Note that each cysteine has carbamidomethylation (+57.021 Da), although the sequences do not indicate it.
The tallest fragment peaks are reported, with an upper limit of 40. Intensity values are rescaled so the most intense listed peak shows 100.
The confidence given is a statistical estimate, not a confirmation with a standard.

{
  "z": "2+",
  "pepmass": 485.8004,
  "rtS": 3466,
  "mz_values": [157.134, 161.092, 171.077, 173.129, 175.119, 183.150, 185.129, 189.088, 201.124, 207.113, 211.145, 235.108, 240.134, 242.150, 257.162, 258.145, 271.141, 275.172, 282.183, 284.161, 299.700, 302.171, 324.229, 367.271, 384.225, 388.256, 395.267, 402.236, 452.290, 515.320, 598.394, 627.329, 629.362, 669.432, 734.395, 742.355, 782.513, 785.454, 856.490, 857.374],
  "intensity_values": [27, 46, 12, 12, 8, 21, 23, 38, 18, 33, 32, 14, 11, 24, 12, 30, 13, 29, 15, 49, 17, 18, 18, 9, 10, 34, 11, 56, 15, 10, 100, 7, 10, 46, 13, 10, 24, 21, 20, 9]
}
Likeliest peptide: TSLAPIIQK
Probability correct: 0.99
Mods: none; Error: +0.4 ppm; Share of listed intensity explained: 73%; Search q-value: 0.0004; Neutral mass: 969.586 Da
What each peak is: 275.172 = y2; 388.256 = y3; 598.394 = y5; 299.700 = y5^2; 669.432 = y6; 782.513 = y7; 189.088 = b2; 302.171 = b3; 257.162 = y2-18; 258.145 = y2-17; 171.077 = b2-18; 284.161 = b3-18; 161.092 = a2; 157.134 = internal LA-28; 173.129 = internal SL-28; 183.150 = internal PI-28; 185.129 = internal LA; 201.124 = internal SL; 211.145 = internal PI; 242.150 = internal IQ; 282.183 = internal LAP; 324.229 = internal PII; 395.267 = internal LAPI; 452.290 = internal PIIQ

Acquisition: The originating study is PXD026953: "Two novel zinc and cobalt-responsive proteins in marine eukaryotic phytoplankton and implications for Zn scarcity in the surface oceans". The study asks how marine diatoms respond at the proteome level to scarce zinc and cobalt, and identifies two Zn/Co responsive proteins (ZCRP-A and ZCRP-B). In this dataset, Thalassiosira pseudonana cultures grown with added zinc (no cobalt) or with a range of added cobalt (no zinc) were analysed by label-free global proteomics. Recorded for this sample: organism: Thalassiosira pseudonana; strain: CCMP1335; material: whole cells; treatment: cobalt added (no zinc); time: log phase; medium: EDTA-buffered trace metal seawater medium. Digestion was done with trypsin. Source instrument: Q Exactive.